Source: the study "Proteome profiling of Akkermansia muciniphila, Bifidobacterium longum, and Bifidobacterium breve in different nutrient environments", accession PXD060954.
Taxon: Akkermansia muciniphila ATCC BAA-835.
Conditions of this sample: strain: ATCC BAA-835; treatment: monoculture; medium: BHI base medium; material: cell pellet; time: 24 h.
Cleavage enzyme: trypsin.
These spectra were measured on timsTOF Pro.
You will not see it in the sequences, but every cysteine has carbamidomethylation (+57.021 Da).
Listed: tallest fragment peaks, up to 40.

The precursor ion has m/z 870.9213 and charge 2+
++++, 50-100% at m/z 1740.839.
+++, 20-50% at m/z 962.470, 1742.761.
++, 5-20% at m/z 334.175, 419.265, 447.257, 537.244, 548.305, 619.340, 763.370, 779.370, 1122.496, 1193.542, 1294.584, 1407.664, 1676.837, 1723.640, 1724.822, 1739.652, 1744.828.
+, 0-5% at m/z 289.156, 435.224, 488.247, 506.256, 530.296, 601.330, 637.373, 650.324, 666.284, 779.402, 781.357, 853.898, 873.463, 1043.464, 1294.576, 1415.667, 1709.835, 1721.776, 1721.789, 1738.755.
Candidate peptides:
1. LGYITACPTNLGTGM[Oxidation]R 55%
2. LGYLTACPTNLGTGM[Oxidation]R 30%
Mass alone cannot separate the I and L versions.
Precursor neutral mass: 1739.828 Da
Assignments under the best match: {"y5": 537.244, "y6": 650.324, "y9": 962.470, "y10": 1122.496, "y11": 1193.542, "y12": 1294.584, "y13": 1407.664, "b3": 334.175, "b4": 447.257, "b5": 548.305, "b6": 619.340, "b7": 779.370, "b5-H2O": 530.296, "b6-H2O": 601.330, "a4": 419.265, "p": 1740.839, "internal GYIT": 435.224}